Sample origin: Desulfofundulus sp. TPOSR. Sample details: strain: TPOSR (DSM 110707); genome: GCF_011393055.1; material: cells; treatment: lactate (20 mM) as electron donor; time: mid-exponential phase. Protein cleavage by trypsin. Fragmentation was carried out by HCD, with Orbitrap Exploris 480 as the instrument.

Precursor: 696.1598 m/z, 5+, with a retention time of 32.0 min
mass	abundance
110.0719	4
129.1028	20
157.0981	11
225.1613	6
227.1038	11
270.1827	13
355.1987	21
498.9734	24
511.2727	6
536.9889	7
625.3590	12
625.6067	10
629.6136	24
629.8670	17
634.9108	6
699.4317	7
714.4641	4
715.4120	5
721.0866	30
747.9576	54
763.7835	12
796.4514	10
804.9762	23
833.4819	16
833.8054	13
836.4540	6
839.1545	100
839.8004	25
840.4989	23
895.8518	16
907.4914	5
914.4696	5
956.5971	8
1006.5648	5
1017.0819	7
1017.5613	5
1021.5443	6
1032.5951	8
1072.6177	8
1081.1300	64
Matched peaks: y15(2+) at 914.4696; H immonium at 110.0719
Likeliest peptide: HVDSTVHLFEKWGLPIWKDENGKYVHEGR
P(correct): 60%
Other possibilities: none of these [40%]
Neutral mass: 3475.763 Da